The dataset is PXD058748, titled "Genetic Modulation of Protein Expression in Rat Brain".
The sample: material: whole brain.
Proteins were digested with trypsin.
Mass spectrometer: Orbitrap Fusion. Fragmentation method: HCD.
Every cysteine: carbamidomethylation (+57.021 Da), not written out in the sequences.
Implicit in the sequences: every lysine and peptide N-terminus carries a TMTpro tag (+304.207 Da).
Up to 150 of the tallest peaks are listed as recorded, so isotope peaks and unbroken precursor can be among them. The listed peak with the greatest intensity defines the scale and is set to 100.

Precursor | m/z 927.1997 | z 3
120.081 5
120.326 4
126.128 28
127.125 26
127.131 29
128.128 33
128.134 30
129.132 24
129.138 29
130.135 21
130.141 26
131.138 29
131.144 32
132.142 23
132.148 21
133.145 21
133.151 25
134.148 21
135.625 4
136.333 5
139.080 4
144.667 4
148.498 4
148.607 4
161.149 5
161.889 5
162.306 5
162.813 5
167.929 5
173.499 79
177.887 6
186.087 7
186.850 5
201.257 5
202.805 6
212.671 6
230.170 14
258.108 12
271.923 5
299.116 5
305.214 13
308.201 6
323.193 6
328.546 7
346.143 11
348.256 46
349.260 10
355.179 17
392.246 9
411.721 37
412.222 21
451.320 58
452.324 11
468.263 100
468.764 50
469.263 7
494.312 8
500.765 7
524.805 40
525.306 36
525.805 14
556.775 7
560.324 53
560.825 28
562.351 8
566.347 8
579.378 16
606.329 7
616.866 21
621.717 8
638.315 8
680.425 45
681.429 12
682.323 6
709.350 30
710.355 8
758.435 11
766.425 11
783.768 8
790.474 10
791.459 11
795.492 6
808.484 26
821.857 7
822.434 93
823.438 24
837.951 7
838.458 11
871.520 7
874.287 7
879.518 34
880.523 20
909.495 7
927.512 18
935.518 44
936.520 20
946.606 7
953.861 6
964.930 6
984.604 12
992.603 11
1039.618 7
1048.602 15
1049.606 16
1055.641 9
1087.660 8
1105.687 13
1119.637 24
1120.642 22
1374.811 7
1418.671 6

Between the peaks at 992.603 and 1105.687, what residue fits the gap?
The gap equals 113.084 and corresponds to leucine or isoleucine (L/I), which has a residue mass of 113.084.

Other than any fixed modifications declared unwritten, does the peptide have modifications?
Yes, oxidation on M1.

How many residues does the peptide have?
21 residues.

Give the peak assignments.
126.128 (reporter ion); 127.125 (reporter ion); 127.131 (reporter ion); 128.128 (reporter ion); 128.134 (reporter ion); 129.132 (reporter ion); 129.138 (reporter ion); 130.135 (reporter ion); 130.141 (reporter ion); 131.138 (reporter ion); 131.144 (reporter ion); 132.142 (reporter ion); 132.148 (reporter ion); 133.145 (reporter ion); 133.151 (reporter ion); 134.148 (reporter ion); 186.087 (internal AGG); 258.108 (internal ADA); 305.214 (whole tag); 451.320 (y1); 452.324 (y1 isotope); 562.351 (y2-NH3); 579.378 (y2); 638.315 (b3); 680.425 (y3); 681.429 (y3 isotope); 709.350 (b4); 710.355 (b4 isotope); 758.435 (b5-CH4SO); 790.474 (y4-H2O); 791.459 (y4-NH3); 808.484 (y4); 822.434 (b5); 823.438 (b5 isotope); 871.520 (b6-CH4SO); 879.518 (y5); 880.523 (y5 isotope); 935.518 (b6); 936.520 (b6 isotope); 984.604 (b7-CH4SO); 992.603 (y6); 1048.602 (b7); 1049.606 (b7 isotope); 1055.641 (b8-CH4SO); 1105.687 (y7); 1119.637 (b8); 1120.642 (b8 isotope)

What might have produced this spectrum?
M(+15.99)ADAIILAIAGGQELLAQTQK
Conf.: secure